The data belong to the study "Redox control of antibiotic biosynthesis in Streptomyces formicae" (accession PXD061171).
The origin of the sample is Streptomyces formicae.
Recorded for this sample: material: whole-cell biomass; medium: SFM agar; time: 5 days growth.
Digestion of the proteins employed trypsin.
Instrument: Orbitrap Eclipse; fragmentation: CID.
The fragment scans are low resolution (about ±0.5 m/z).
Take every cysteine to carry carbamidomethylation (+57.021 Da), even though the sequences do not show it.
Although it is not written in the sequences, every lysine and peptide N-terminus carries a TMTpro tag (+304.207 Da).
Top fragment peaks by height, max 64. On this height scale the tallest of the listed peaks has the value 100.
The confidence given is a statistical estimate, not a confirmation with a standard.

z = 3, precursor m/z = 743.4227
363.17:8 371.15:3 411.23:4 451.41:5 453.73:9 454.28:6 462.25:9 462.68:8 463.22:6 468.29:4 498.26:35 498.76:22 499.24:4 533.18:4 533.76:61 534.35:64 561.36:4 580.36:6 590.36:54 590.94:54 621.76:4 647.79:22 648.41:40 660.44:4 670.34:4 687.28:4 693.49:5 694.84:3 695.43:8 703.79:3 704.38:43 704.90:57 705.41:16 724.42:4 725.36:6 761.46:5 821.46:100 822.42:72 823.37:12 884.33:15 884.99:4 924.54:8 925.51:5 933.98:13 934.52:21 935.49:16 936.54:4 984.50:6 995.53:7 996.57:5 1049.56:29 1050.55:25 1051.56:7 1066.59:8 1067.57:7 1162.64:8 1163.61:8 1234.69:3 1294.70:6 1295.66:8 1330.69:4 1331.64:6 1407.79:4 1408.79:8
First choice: ILETYAALDIPYVVTSR
Match probability: 99%
Modifications: only the fixed ones
Elemental formula: C97[13C]7H167N21[15N]2O30
Theoretical neutral mass: 2227.2425 Da
Precursor mass error: +1.7 ppm
Source protein: Small ribosomal subunit biogenesis GTPase RsgA (rsgA, A0A291QFY2)
Position in protein: 168-184
Protein's organism: Streptomyces formicae
Fragment matches:
y3: 363.17
y4: 462.25
y5: 561.36
y6: 724.42
y7: 821.46
y7^2+: 411.23
y8: 934.52
y9: 1049.56
y10: 1162.64
b3: 660.44
b4: 761.46
b5: 924.54
b5^2+: 462.68
b6: 995.53
b6^2+: 498.26
b7: 1066.59
b7^2+: 533.76
b8^2+: 590.36
b9: 1294.70
b9^2+: 647.79
b10: 1407.79
b10^2+: 704.90
b13^2+: 884.33
b14^2+: 933.98
y13-H2O^2+: 725.36
b10-H2O^2+: 695.43
b5 isotope: 925.51
y8 isotope: 935.49
b6 isotope: 996.57
y9 isotope: 1050.55
b7 isotope: 1067.57